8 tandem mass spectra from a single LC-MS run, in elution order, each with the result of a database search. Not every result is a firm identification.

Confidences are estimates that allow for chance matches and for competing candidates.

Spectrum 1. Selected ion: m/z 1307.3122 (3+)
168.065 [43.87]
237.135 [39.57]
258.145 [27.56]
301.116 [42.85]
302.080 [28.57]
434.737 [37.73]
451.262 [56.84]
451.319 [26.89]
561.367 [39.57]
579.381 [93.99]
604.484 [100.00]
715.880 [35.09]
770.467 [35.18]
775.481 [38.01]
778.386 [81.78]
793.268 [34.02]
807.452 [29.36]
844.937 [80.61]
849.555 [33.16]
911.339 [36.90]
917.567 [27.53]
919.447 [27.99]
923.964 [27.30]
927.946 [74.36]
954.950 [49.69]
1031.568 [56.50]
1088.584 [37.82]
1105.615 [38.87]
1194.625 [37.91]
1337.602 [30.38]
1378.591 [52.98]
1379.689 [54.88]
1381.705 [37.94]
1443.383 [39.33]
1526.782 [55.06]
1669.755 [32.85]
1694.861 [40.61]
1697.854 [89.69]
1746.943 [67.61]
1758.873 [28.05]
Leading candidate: [TMTpro]-LLNQEEGEYYN[Deamidated]VPIPEGDEEGNM[Oxidation]ELRQK[TMTpro] via the M+1 peak
Chance of being right: 35%
Next best: [TMTpro]-LLNQEEGEYYNVPIPEGDEEGN[Deamidated]M[Oxidation]ELRQK[TMTpro] via the M+1 peak, 25%; something else, 40%
Peaks accounted for (top candidate):
168.065 [43.87] = ?
237.135 [39.57] = ?
258.145 [27.56] = ?
301.116 [42.85] = ?
302.080 [28.57] = ?
434.737 [37.73] = ?
451.262 [56.84] = ?
451.319 [26.89] = y(1)+
561.367 [39.57] = y(2)-H2O+
579.381 [93.99] = y(2)+
604.484 [100.00] = ?
715.880 [35.09] = ?
770.467 [35.18] = ?
775.481 [38.01] = ?
778.386 [81.78] = ?
793.268 [34.02] = ?
807.452 [29.36] = ?
844.937 [80.61] = ?
849.555 [33.16] = ?
911.339 [36.90] = ?
917.567 [27.53] = ?
919.447 [27.99] = ?
923.964 [27.30] = ?
927.946 [74.36] = y(13)++
954.950 [49.69] = ?
1031.568 [56.50] = b(6)+
1088.584 [37.82] = b(7)+
1105.615 [38.87] = ?
1194.625 [37.91] = ?
1337.602 [30.38] = ?
1378.591 [52.98] = ?
1379.689 [54.88] = ?
1381.705 [37.94] = ?
1443.383 [39.33] = ?
1526.782 [55.06] = ?
1669.755 [32.85] = ?
1694.861 [40.61] = ?
1697.854 [89.69] = ?
1746.943 [67.61] = ?
1758.873 [28.05] = ?

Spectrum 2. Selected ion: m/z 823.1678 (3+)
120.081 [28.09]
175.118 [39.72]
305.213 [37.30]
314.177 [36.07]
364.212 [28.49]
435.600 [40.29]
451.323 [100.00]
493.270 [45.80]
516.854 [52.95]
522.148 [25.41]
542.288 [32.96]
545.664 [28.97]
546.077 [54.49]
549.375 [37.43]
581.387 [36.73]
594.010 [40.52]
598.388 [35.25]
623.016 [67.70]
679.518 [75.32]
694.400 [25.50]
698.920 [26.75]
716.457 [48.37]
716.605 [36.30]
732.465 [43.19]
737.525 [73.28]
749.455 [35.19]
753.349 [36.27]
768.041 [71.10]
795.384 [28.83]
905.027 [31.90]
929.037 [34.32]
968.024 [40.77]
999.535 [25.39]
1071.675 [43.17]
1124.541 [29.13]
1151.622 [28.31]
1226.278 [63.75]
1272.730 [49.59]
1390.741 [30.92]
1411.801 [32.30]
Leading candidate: [TMTpro]-K[TMTpro]PVVYSNTIQSLAAIVR
Chance of being right: 80%
Next best: something else, 20%
Peaks accounted for:
120.081 [28.09] = ?
175.118 [39.72] = y(1)+
305.213 [37.30] = cleaved tag
314.177 [36.07] = ?
364.212 [28.49] = ?
435.600 [40.29] = ?
451.323 [100.00] = ?
493.270 [45.80] = ?
516.854 [52.95] = b(4)++
522.148 [25.41] = ?
542.288 [32.96] = ?
545.664 [28.97] = ?
546.077 [54.49] = ?
549.375 [37.43] = ?
581.387 [36.73] = ?
594.010 [40.52] = ?
598.388 [35.25] = b(5)++
623.016 [67.70] = ?
679.518 [75.32] = ?
694.400 [25.50] = ?
698.920 [26.75] = b(7)++
716.457 [48.37] = ?
716.605 [36.30] = ?
732.465 [43.19] = ?
737.525 [73.28] = b(1)+
749.455 [35.19] = b(8)++
753.349 [36.27] = ?
768.041 [71.10] = ?
795.384 [28.83] = ?
905.027 [31.90] = b(11)-NH3++
929.037 [34.32] = ?
968.024 [40.77] = ?
999.535 [25.39] = ?
1071.675 [43.17] = ?
1124.541 [29.13] = ?
1151.622 [28.31] = ?
1226.278 [63.75] = ?
1272.730 [49.59] = y(12)+
1390.741 [30.92] = ?
1411.801 [32.30] = ?

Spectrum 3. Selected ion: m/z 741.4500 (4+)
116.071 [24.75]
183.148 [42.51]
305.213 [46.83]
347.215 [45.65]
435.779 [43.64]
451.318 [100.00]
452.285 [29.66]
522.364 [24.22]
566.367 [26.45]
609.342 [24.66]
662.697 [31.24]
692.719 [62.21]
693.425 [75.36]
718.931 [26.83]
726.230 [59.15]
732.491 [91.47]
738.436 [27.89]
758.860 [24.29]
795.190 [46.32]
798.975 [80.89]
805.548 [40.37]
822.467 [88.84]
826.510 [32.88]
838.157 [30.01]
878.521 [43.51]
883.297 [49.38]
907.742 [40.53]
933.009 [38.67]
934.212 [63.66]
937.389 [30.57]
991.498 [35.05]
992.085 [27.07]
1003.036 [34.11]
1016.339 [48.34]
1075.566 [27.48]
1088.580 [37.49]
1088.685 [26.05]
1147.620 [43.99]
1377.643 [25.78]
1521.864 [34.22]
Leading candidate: [TMTpro]-FLQEVNSLIQK[TMTpro]PSHPLAK[TMTpro] via the M+1 peak
Chance of being right: 85%
Next best: something else, 15%
Share of listed intensity explained: 31%
Peaks accounted for:
116.071 [24.75] = ?
183.148 [42.51] = ?
305.213 [46.83] = cleaved tag
347.215 [45.65] = ?
435.779 [43.64] = ?
451.318 [100.00] = y(1)+
452.285 [29.66] = b(1)+
522.364 [24.22] = y(2)+
566.367 [26.45] = ?
609.342 [24.66] = ?
662.697 [31.24] = ?
692.719 [62.21] = ?
693.425 [75.36] = b(3)+
718.931 [26.83] = ?
726.230 [59.15] = ?
732.491 [91.47] = y(4)+
738.436 [27.89] = ?
758.860 [24.29] = ?
795.190 [46.32] = ?
798.975 [80.89] = y(9)-NH3++
805.548 [40.37] = ?
822.467 [88.84] = b(4)+
826.510 [32.88] = ?
838.157 [30.01] = ?
878.521 [43.51] = ?
883.297 [49.38] = ?
907.742 [40.53] = ?
933.009 [38.67] = ?
934.212 [63.66] = ?
937.389 [30.57] = ?
991.498 [35.05] = ?
992.085 [27.07] = ?
1003.036 [34.11] = ?
1016.339 [48.34] = ?
1075.566 [27.48] = ?
1088.580 [37.49] = ?
1088.685 [26.05] = ?
1147.620 [43.99] = ?
1377.643 [25.78] = ?
1521.864 [34.22] = ?

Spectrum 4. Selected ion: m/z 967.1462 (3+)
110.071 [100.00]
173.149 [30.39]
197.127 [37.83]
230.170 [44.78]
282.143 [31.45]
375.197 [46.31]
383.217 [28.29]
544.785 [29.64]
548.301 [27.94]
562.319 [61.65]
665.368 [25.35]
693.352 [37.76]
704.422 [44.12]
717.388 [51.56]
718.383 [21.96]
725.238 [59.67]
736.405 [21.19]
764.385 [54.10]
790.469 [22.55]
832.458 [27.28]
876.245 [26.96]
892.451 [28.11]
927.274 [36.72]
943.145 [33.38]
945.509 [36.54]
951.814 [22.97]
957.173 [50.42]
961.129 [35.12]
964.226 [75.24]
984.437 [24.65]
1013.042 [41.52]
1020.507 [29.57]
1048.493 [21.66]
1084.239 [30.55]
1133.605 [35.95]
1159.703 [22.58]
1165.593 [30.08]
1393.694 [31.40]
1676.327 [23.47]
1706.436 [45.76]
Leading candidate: [TMTpro]-EQMAQQLAEETQGFQ[Deamidated]RTLEAER via the M+1 peak
Chance of being right: 40%
Next best: [TMTpro]-EQMAQQLAEETQ[Deamidated]GFQRTLEAER via the M+1 peak, 40%; something else, 20%
Peaks accounted for (top candidate):
110.071 [100.00] = ?
173.149 [30.39] = ?
197.127 [37.83] = ?
230.170 [44.78] = ?
282.143 [31.45] = ?
375.197 [46.31] = y(3)+
383.217 [28.29] = ?
544.785 [29.64] = ?
548.301 [27.94] = ?
562.319 [61.65] = b(2)+
665.368 [25.35] = a(3)+
693.352 [37.76] = b(3)+
704.422 [44.12] = ?
717.388 [51.56] = ?
718.383 [21.96] = y(6)+
725.238 [59.67] = ?
736.405 [21.19] = ?
764.385 [54.10] = b(4)+
790.469 [22.55] = ?
832.458 [27.28] = ?
876.245 [26.96] = ?
892.451 [28.11] = b(5)+
927.274 [36.72] = ?
943.145 [33.38] = ?
945.509 [36.54] = ?
951.814 [22.97] = ?
957.173 [50.42] = ?
961.129 [35.12] = precursor-NH3+++
964.226 [75.24] = ?
984.437 [24.65] = ?
1013.042 [41.52] = ?
1020.507 [29.57] = b(6)+
1048.493 [21.66] = ?
1084.239 [30.55] = ?
1133.605 [35.95] = b(7)+
1159.703 [22.58] = ?
1165.593 [30.08] = ?
1393.694 [31.40] = ?
1676.327 [23.47] = ?
1706.436 [45.76] = ?

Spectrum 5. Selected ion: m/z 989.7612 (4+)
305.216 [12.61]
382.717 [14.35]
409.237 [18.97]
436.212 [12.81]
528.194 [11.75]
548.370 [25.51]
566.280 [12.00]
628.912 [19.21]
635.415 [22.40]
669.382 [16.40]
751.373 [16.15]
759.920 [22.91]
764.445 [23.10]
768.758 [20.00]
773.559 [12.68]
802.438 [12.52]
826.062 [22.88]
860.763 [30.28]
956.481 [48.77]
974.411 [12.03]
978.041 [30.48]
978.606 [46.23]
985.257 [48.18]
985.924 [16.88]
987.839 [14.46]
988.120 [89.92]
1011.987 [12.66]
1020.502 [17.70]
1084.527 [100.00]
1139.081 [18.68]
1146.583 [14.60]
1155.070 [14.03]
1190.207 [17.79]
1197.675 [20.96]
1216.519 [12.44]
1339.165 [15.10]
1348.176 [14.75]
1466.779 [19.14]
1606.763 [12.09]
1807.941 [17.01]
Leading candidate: [TMTpro]-ENIEK[TMTpro]DEDDVDQELANIDPTWIESPK[TMTpro] via the M+1 peak
Chance of being right: 85%
Next best: something else, 15%
Share of listed intensity explained: 31%
Peaks accounted for:
305.216 [12.61] = cleaved tag
382.717 [14.35] = ?
409.237 [18.97] = ?
436.212 [12.81] = ?
528.194 [11.75] = ?
548.370 [25.51] = y(2)+
566.280 [12.00] = ?
628.912 [19.21] = ?
635.415 [22.40] = y(3)+
669.382 [16.40] = b(6)++
751.373 [16.15] = ?
759.920 [22.91] = ?
764.445 [23.10] = y(4)+
768.758 [20.00] = ?
773.559 [12.68] = ?
802.438 [12.52] = y(11)++
826.062 [22.88] = ?
860.763 [30.28] = ?
956.481 [48.77] = ?
974.411 [12.03] = ?
978.041 [30.48] = ?
978.606 [46.23] = ?
985.257 [48.18] = precursor-NH3++++
985.924 [16.88] = ?
987.839 [14.46] = ?
988.120 [89.92] = ?
1011.987 [12.66] = ?
1020.502 [17.70] = ?
1084.527 [100.00] = b(13)++
1139.081 [18.68] = ?
1146.583 [14.60] = ?
1155.070 [14.03] = ?
1190.207 [17.79] = ?
1197.675 [20.96] = ?
1216.519 [12.44] = ?
1339.165 [15.10] = b(18)-NH3++
1348.176 [14.75] = ?
1466.779 [19.14] = b(7)+
1606.763 [12.09] = ?
1807.941 [17.01] = ?

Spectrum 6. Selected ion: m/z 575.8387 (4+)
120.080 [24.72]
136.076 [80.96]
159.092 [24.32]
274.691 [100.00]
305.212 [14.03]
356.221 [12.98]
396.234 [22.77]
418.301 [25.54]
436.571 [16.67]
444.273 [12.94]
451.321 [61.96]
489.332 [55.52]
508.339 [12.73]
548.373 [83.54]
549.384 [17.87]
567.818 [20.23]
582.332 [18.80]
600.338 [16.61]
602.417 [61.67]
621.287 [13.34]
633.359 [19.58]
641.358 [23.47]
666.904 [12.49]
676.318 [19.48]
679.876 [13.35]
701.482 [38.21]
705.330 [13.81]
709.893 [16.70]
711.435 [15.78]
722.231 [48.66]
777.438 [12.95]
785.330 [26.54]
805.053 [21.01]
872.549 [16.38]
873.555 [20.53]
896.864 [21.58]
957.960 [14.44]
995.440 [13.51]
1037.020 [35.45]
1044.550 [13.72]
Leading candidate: [TMTpro]-LALVGNWGTTGLTYPK[TMTpro] via the M+1 peak
Chance of being right: 99%
Share of listed intensity explained: 55%
Peaks accounted for:
120.080 [24.72] = ?
136.076 [80.96] = imm. Y
159.092 [24.32] = imm. W
274.691 [100.00] = y(2)++
305.212 [14.03] = cleaved tag
356.221 [12.98] = y(3)++
396.234 [22.77] = ?
418.301 [25.54] = b(1)+
436.571 [16.67] = ?
444.273 [12.94] = ?
451.321 [61.96] = y(1)+
489.332 [55.52] = b(2)+
508.339 [12.73] = ?
548.373 [83.54] = y(2)+
549.384 [17.87] = ?
567.818 [20.23] = ?
582.332 [18.80] = ?
600.338 [16.61] = ?
602.417 [61.67] = b(3)+
621.287 [13.34] = ?
633.359 [19.58] = ?
641.358 [23.47] = ?
666.904 [12.49] = ?
676.318 [19.48] = ?
679.876 [13.35] = ?
701.482 [38.21] = b(4)+
705.330 [13.81] = ?
709.893 [16.70] = ?
711.435 [15.78] = y(3)+
722.231 [48.66] = ?
777.438 [12.95] = ?
785.330 [26.54] = ?
805.053 [21.01] = ?
872.549 [16.38] = b(6)+
873.555 [20.53] = b(6)+ isotope
896.864 [21.58] = ?
957.960 [14.44] = ?
995.440 [13.51] = ?
1037.020 [35.45] = ?
1044.550 [13.72] = ?

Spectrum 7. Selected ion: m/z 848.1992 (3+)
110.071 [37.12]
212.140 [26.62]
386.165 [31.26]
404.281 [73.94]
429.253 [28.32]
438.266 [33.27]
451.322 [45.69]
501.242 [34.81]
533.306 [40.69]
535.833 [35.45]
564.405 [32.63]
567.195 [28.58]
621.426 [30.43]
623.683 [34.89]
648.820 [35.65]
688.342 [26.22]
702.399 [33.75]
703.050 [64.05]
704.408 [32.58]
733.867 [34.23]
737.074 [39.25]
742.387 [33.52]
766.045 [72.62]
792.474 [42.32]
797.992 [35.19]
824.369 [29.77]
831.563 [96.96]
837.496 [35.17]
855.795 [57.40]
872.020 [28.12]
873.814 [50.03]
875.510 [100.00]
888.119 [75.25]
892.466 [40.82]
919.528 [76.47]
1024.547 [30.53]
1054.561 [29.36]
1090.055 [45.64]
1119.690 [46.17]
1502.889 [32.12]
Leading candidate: [TMTpro]-VLSSTTLLPRQ[Deamidated]PLPLGIK[TMTpro]
Chance of being right: 75%
Next best: something else, 25%
Peaks accounted for:
110.071 [37.12] = ?
212.140 [26.62] = ?
386.165 [31.26] = ?
404.281 [73.94] = b(1)+
429.253 [28.32] = ?
438.266 [33.27] = ?
451.322 [45.69] = y(1)+
501.242 [34.81] = ?
533.306 [40.69] = ?
535.833 [35.45] = ?
564.405 [32.63] = y(2)+
567.195 [28.58] = ?
621.426 [30.43] = y(3)+
623.683 [34.89] = ?
648.820 [35.65] = ?
688.342 [26.22] = ?
702.399 [33.75] = ?
703.050 [64.05] = ?
704.408 [32.58] = ?
733.867 [34.23] = ?
737.074 [39.25] = ?
742.387 [33.52] = ?
766.045 [72.62] = ?
792.474 [42.32] = b(5)+
797.992 [35.19] = ?
824.369 [29.77] = ?
831.563 [96.96] = y(5)+
837.496 [35.17] = ?
855.795 [57.40] = ?
872.020 [28.12] = ?
873.814 [50.03] = ?
875.510 [100.00] = b(6)-H2O+
888.119 [75.25] = ?
892.466 [40.82] = ?
919.528 [76.47] = ?
1024.547 [30.53] = ?
1054.561 [29.36] = ?
1090.055 [45.64] = ?
1119.690 [46.17] = b(8)+
1502.889 [32.12] = ?

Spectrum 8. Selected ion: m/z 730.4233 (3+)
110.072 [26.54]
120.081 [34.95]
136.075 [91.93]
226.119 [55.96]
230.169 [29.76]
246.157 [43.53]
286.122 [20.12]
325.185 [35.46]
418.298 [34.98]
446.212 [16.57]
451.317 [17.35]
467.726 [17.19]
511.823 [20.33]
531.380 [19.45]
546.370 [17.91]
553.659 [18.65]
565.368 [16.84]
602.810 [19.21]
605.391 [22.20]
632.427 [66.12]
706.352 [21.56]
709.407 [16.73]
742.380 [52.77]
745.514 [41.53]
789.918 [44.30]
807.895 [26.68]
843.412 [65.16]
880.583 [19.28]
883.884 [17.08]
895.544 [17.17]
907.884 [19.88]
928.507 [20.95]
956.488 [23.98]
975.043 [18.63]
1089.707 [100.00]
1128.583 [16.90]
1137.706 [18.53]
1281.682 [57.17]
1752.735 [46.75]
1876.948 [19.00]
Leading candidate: [TMTpro]-ILTIYPQVLHSLMEAR via the M+1 peak
Chance of being right: 99%
Share of listed intensity explained: 36%
Peaks accounted for:
110.072 [26.54] = imm. H
120.081 [34.95] = ?
136.075 [91.93] = imm. Y
226.119 [55.96] = ?
230.169 [29.76] = ?
246.157 [43.53] = y(2)+
286.122 [20.12] = ?
325.185 [35.46] = int PQV
418.298 [34.98] = b(1)+
446.212 [16.57] = ?
451.317 [17.35] = ?
467.726 [17.19] = ?
511.823 [20.33] = ?
531.380 [19.45] = b(2)+
546.370 [17.91] = ?
553.659 [18.65] = ?
565.368 [16.84] = ?
602.810 [19.21] = ?
605.391 [22.20] = ?
632.427 [66.12] = b(3)+
706.352 [21.56] = y(6)+
709.407 [16.73] = ?
742.380 [52.77] = ?
745.514 [41.53] = b(4)+
789.918 [44.30] = ?
807.895 [26.68] = ?
843.412 [65.16] = y(7)+
880.583 [19.28] = ?
883.884 [17.08] = ?
895.544 [17.17] = ?
907.884 [19.88] = ?
928.507 [20.95] = ?
956.488 [23.98] = y(8)+
975.043 [18.63] = ?
1089.707 [100.00] = ?
1128.583 [16.90] = ?
1137.706 [18.53] = ?
1281.682 [57.17] = ?
1752.735 [46.75] = ?
1876.948 [19.00] = ?

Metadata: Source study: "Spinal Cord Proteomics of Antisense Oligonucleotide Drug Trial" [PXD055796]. The sample was prepared from Homo sapiens. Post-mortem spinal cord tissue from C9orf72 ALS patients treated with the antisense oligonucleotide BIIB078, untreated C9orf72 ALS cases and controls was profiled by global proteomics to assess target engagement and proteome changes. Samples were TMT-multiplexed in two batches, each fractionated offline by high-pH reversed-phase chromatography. The sample: run type: fraction series; material: spinal cord tissue; extract: high-pH reversed-phase peptide fraction; fraction: 49. The digestion used trypsin. Fragmentation: HCD; instrument: Orbitrap Astral.